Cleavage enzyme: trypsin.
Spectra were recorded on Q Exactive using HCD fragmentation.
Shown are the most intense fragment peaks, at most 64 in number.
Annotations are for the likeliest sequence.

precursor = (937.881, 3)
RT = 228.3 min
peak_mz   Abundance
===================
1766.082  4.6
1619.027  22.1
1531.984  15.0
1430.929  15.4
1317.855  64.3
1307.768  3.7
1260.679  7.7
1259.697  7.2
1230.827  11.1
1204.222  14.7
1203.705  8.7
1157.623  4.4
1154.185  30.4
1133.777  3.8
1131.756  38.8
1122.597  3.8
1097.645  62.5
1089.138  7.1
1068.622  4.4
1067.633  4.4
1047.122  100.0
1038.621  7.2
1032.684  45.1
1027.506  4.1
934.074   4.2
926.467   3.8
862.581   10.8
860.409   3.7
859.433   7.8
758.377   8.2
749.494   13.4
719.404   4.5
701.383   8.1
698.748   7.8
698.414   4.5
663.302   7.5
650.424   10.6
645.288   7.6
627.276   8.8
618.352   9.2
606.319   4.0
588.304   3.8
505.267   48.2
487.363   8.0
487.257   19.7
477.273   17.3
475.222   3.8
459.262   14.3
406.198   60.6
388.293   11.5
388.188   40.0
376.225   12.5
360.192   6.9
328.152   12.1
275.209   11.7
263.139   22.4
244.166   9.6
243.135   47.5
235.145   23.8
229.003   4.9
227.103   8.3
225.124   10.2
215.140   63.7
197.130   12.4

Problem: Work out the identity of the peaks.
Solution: 215.140 [a2], 225.124 [b2-H2O], 227.103 [PE internal], 235.145 [YV-CO internal], 243.135 [b2], 263.139 [YV internal], 275.209 [y2], 328.152 [TPE internal], 376.225 [IYV internal], 388.188 [b3-H2O], 388.293 [y3], 406.198 [b3], 475.222 [PETF internal], 477.273 [a4], 487.257 [b4-H2O], 487.363 [y4], 505.267 [b4], 618.352 [b5], 650.424 [y5], 663.302 [PETFST internal], 701.383 [b6-H2O], 719.404 [b6], 749.494 [y6], 862.581 [y7], 934.074 [y17^2], 1032.684 [y9], 1047.122 [y19^2], 1089.138 [y20-NH3^2], 1097.645 [y20^2], 1131.756 [y10], 1154.185 [y21^2], 1230.827 [y11], 1317.855 [y12], 1430.929 [y13], 1531.984 [y14], 1619.027 [y15], 1766.082 [y16]

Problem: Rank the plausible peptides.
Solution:
- EIYVITPETFSTISVVGLIVYVIKK (0.99)